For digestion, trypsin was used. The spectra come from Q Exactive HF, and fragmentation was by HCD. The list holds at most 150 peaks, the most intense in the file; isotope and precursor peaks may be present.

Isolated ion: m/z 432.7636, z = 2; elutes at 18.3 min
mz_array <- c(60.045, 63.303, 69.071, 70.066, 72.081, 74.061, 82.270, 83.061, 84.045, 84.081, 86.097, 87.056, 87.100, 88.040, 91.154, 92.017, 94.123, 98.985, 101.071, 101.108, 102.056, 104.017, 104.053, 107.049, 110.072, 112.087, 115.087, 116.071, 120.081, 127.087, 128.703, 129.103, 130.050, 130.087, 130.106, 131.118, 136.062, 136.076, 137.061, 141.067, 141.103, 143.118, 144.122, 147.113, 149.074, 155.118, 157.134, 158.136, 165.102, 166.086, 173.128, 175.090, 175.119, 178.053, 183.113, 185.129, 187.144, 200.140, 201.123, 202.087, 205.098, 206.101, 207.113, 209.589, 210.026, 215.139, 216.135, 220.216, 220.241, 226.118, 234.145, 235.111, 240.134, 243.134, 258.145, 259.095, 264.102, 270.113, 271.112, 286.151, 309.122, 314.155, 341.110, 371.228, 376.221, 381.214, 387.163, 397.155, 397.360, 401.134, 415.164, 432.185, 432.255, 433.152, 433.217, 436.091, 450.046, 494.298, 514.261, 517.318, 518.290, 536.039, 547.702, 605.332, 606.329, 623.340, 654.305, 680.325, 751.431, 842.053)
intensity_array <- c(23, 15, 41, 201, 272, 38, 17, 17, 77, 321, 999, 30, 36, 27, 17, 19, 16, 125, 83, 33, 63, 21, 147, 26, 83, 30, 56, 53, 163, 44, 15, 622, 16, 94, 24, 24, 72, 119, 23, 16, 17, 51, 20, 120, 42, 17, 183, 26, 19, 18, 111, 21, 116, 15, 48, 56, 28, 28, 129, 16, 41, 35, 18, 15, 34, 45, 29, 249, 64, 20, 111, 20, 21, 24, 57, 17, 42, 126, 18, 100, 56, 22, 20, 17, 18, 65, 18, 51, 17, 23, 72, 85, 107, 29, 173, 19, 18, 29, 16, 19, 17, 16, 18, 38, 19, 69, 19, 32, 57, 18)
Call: IKELFSK (0.90)
Calculated mass: 863.5117 Da; Error: +1.1 ppm; Explained intensity: 40%; Bonds covered: 6 of 6; Measured neutral mass: 863.513 Da; Order taken from the database: none
Ion assignments: 147.113 is y1 +K, 234.145 is y2 +S, 381.214 is y3 +F, 494.298 is y4 +L, 623.340 is y5 +E, 751.431 is y6 +K, 376.221 is y6²⁺, 371.228 is b3 +IKE, 129.103 is y1-H2O, 130.087 is y1-NH3, 216.135 is y2-H2O, 605.332 is y5-H2O, 60.045 is imm(S), 84.045 is imm(E-H2O), 84.081 is imm(K-NH3), 86.097 is imm(L/I), 101.108 is imm(K), 102.056 is imm(E), 120.081 is imm(F), 87.100 is imm(L/I) 13C, 130.106 is y1-H2O 13C